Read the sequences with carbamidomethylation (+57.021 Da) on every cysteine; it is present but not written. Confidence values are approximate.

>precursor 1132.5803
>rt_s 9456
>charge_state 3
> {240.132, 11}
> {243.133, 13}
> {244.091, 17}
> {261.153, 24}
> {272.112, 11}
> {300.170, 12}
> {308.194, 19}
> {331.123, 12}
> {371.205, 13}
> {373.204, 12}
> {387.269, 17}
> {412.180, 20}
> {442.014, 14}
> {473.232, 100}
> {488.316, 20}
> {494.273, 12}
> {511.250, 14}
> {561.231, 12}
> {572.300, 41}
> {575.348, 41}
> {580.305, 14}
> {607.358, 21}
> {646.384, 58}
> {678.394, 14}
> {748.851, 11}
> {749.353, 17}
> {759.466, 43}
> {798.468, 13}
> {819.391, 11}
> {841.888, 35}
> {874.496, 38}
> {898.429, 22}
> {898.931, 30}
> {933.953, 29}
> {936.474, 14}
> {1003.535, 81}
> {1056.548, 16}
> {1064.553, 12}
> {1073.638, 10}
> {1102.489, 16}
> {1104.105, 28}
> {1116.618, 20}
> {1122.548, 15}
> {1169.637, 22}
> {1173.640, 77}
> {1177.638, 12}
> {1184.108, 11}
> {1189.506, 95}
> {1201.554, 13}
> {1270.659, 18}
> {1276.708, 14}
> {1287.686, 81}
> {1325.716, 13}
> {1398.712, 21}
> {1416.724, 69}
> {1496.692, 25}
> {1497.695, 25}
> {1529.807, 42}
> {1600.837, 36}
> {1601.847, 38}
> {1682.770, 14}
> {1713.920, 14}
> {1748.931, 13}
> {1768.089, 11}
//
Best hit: GADMSVVNDKGDPPLWLALENGLEDIASTLVR
Confidence in the match: very high
Theoretical neutral mass: 3394.7079 Da
Precursor error: +3.3 ppm
Share of listed intensity explained: 71%
Cleavages seen: 18 of 31
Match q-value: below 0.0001
Order not shown by the fragments: G1-D3, M4-V6, V7-D12, P13-L15, L30-R32
Marked peaks:
  387.269 y3
  488.316 y4
  575.348 y5
  646.384 y6
  759.466 y7
  874.496 y8
  1003.535 y9
  1116.618 y10
  1173.640 y11
  1287.686 y12
  1416.724 y13
  1529.807 y14
  1600.837 y15
  1713.920 y16
  1104.105 y20^2
  244.091 b3
  561.231 b6
  1189.506 b12
  1496.692 b15
  748.851 b15^2
  1682.770 b16
  841.888 b16^2
  898.429 b17^2
  933.953 b18^2
  1270.659 y12-NH3
  1398.712 y13-H2O
  243.133 int LE
  300.170 int LW
  308.194 int PPL
  371.205 int WLA
  373.204 int IAST
  494.273 int PPLW
  607.358 int PPLWL
  678.394 int PPLWLA
  749.353 b15^2 M+1
  898.931 b17^2 M+1
  1497.695 b15 M+1
  1601.847 y15 M+1

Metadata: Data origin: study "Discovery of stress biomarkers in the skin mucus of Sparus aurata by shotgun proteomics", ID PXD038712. Source organism: Sparus aurata. Recorded for this sample: material: skin mucus; treatment: hypoxia. For digestion, trypsin was used. Which instrument? Q Exactive.